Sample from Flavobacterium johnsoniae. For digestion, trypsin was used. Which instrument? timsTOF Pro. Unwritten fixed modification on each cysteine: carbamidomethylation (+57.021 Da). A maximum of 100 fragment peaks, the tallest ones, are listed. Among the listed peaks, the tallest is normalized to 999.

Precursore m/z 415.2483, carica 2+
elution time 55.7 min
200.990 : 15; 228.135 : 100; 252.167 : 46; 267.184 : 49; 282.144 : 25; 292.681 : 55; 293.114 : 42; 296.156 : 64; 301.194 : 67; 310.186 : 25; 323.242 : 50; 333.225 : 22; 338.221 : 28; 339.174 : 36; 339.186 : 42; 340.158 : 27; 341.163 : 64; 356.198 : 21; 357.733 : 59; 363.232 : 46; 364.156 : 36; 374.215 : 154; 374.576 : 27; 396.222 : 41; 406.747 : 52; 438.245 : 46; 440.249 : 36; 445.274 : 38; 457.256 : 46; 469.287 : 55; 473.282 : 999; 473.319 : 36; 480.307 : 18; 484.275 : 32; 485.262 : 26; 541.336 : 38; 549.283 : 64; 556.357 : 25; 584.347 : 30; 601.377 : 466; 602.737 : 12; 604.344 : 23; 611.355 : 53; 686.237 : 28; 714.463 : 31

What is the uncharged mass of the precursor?
828.482 Da, obtained as 2 × (m/z − 1.00728).

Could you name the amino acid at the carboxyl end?
R, arginine.

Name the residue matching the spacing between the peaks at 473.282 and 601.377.
Spacing 128.095 -> lysine (K), residue mass 128.095.

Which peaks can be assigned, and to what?
473.282 (y4), 601.377 (y5 +K), 301.194 (y5(2+)), 714.463 (y6 +L), 357.733 (y6(2+)), 541.336 (b5), 584.347 (y5-NH3), 292.681 (y5-NH3(2+)), 228.135 (internal-IN)

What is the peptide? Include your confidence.
1. DLKAINR - 90%

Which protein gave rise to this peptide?
FAD-binding protein (BKM63_02790, A0A1J7CU32), residues 124 to 130; the same sequence is also encoded elsewhere (other genes: 1).

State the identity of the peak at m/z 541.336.
The peak at m/z 541.336 is assigned to b5, which represents the first 5 residues (DLKAI), charge 1+.